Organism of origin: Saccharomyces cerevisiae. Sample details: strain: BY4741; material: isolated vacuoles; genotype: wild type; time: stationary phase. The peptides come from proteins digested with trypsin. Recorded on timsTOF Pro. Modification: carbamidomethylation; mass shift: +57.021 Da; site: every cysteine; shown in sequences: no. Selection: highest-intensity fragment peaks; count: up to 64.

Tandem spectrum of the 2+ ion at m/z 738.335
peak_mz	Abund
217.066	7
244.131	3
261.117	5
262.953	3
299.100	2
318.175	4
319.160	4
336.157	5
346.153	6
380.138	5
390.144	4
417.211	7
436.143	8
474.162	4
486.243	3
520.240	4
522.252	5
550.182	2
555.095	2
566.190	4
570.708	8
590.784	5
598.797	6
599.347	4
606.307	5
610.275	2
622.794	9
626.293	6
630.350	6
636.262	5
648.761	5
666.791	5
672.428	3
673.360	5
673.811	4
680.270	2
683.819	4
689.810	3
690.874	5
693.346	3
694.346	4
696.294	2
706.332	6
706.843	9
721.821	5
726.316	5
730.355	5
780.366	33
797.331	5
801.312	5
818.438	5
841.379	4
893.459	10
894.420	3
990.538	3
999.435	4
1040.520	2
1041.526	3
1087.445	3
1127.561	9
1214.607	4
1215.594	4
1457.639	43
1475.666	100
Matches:
#1 M[Oxidation]NSSFLSSSSIGDK (confidence 99%)
PTMs: oxidation on M1
Monoisotopic mass: 1474.6610 Da
Backbone bonds with an ion: 8 of 13
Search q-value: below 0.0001
Source protein: Uncharacterized transporter YBR287W (YBR287W, P38355)
Stretches of unproven order: M1-N2, S9-I11, G12-K14
Interpreted peaks: y2-H2O at 244.131; y3 at 319.160; b4 at 436.143; b5-NH3 at 566.190; y12-H2O^2 at 598.797; y6 at 606.307; y7 at 693.346; b6 at 696.294; prec-CH4SO^2 at 706.332; y8 at 780.366; y9 at 893.459; y10 at 1040.520; y11 at 1127.561; y12 at 1214.607; prec at 1475.666